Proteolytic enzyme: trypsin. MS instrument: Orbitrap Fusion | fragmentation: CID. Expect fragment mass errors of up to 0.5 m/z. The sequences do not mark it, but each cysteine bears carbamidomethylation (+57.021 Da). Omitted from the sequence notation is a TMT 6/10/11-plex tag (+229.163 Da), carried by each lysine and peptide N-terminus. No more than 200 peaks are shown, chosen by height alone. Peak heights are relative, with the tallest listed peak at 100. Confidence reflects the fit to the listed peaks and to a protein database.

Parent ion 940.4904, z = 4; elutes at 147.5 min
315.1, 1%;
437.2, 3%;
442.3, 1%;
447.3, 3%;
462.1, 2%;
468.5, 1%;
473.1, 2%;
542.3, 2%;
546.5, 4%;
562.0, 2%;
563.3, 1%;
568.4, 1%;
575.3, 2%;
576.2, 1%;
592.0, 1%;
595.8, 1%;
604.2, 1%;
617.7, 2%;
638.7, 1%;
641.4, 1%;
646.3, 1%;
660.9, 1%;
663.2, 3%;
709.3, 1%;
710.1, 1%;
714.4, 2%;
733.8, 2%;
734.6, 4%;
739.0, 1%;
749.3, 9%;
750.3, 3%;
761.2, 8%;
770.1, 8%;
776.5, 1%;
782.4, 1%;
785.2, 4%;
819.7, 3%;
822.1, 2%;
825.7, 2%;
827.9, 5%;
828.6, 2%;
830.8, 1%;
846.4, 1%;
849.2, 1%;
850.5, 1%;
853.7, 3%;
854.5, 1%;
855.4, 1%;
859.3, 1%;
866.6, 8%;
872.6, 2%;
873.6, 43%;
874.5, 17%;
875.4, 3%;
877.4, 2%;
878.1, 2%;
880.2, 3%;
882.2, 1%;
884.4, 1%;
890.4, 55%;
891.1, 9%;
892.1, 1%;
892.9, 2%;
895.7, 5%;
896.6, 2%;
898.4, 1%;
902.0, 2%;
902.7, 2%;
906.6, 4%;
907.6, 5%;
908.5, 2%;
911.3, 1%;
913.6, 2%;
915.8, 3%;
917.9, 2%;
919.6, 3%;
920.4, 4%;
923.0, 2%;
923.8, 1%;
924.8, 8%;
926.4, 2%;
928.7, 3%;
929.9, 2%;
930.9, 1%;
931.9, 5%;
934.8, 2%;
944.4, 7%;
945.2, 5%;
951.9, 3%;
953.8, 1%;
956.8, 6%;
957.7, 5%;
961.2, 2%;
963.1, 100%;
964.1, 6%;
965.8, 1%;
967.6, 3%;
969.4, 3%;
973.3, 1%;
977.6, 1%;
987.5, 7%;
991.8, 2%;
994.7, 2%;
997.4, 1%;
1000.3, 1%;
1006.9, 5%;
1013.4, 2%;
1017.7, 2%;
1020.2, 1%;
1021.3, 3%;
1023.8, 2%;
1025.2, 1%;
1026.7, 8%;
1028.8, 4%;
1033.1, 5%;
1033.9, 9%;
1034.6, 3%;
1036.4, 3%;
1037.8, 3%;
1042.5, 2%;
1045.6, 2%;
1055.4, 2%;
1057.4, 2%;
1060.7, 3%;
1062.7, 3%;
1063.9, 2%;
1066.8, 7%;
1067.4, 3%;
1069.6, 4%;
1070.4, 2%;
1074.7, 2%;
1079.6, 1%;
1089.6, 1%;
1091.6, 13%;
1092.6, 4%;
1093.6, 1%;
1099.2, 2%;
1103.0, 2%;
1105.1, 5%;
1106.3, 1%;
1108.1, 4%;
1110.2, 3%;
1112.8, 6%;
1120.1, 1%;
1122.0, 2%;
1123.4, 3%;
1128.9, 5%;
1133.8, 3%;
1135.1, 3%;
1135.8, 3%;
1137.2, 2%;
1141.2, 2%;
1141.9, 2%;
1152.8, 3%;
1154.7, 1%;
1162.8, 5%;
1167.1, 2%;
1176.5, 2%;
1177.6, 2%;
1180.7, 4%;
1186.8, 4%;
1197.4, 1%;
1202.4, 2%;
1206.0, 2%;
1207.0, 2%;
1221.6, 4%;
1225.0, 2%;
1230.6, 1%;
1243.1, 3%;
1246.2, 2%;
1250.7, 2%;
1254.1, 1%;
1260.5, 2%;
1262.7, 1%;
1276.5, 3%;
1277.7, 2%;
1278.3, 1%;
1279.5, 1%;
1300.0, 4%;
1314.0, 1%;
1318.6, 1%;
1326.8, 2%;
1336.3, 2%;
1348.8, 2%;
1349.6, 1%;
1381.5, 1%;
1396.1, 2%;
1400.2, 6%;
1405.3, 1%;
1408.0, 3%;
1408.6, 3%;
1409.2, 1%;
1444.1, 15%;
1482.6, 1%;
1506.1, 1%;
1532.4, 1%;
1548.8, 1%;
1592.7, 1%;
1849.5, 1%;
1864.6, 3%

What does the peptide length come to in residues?
It has 32 residues.

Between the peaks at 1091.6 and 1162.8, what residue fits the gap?
Gap of 71.2 observed, consistent with residue mass 71.0 for alanine (A).

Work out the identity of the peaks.
- y_2, 447.3
- y_6, 873.6
- y_8, 1091.6
- y_9, 1162.8
- y_10, 1276.5
- b_5, 749.3
- b_12 2+, 770.1
- b_17 2+, 1034.6
- b_20 2+, 1141.2
- b_23 3+, 866.6
- b_24 3+, 890.4
- b_26 2+, 1444.1
- b_26 3+, 963.1
- b_5 isotope, 750.3
- y_6 isotope, 874.5
- y_8 isotope, 1092.6
- y_10 isotope, 1277.7

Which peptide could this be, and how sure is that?
- VYAADPYHHALAPAPTYGVGAMNAFAPLTDAK, 99%

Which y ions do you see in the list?
y2, y6, y8, y9 and y10.